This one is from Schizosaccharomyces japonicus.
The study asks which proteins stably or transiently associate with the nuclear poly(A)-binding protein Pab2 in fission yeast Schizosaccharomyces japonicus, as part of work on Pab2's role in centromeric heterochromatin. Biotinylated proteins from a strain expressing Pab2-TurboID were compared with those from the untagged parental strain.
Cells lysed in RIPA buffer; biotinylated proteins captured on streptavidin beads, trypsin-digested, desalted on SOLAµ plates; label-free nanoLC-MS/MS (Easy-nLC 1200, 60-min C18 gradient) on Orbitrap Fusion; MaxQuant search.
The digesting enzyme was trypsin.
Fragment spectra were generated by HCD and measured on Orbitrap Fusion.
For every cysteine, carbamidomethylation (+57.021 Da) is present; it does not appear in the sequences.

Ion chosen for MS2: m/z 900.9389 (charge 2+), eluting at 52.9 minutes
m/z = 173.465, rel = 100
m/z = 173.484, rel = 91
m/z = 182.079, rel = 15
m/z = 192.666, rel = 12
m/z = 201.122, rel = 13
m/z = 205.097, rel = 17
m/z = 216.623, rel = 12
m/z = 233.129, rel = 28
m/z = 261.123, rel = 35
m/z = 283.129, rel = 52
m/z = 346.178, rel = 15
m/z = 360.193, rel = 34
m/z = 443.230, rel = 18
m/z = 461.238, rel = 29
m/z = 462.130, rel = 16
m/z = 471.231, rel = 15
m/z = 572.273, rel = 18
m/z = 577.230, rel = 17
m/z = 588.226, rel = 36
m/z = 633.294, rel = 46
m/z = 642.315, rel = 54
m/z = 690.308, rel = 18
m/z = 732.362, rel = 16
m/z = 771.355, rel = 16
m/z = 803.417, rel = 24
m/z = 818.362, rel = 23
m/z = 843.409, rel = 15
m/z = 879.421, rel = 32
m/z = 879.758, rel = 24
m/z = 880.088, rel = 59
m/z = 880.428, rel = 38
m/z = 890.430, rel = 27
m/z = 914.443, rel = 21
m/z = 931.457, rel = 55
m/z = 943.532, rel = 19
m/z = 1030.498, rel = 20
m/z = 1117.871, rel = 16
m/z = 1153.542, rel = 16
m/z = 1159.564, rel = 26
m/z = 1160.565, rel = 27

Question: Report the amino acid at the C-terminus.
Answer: Tyrosine, symbol Y.

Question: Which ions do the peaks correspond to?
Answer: [(182.08, "y1"), (283.13, "y2"), (642.32, "y5"), (771.36, "y6"), (577.23, "b5"), (690.31, "b6"), (818.36, "b7"), (931.46, "b8"), (1159.56, "b10"), (914.44, "b8-NH3"), (360.19, "internal PYV"), (461.24, "internal PYVT"), (1160.57, "b10 13C")]

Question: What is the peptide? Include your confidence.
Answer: ATQEM[+15.9949]LQIVEPYVTY - very high, 99%

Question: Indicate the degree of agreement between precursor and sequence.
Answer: Computed m/z 900.9399, giving -1.1 ppm error.

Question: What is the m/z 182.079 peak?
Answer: m/z 182.079 is y1: the last residue (Y), charge 1+.